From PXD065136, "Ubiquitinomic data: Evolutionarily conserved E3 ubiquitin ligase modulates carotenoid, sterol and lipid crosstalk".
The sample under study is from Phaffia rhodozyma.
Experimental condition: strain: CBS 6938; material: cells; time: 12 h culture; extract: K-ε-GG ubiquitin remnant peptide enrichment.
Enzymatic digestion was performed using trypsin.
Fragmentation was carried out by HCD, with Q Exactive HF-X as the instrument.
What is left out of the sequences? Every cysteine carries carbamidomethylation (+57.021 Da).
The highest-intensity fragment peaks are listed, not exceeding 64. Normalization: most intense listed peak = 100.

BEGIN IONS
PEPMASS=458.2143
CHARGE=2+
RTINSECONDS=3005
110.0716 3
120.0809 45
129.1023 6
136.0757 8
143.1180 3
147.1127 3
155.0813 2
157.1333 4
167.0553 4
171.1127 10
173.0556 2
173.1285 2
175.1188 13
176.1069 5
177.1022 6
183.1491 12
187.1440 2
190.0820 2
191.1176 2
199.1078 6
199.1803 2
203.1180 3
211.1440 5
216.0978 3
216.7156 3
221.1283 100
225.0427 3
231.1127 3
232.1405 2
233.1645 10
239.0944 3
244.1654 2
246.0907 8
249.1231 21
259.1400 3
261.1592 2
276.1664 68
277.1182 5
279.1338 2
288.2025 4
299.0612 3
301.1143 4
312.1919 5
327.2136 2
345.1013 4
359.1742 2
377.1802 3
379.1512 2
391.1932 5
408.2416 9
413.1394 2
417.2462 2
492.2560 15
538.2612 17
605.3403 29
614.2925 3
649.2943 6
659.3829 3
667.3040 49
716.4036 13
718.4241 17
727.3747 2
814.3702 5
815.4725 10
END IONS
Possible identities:
1. TFEFDTR	99%
Chemical formula: C41H58N10O14
Calculated mass: 914.4134 Da
Share of listed intensity explained: 56%
Bond coverage: 6 of 6
Taxon: Phaffia rhodozyma
Neutral mass: 914.414 Da
Order taken from the database: none
Labelled peaks: 120.0809 imm. F; 175.1188 y1; 221.1283 a2; 231.1127 b2-H2O; 249.1231 b2; 259.1400 y2-NH3; 276.1664 y2; 277.1182 FE internal; 391.1932 y3; 538.2612 y4; 649.2943 y5-H2O; 667.3040 y5; 814.3702 y6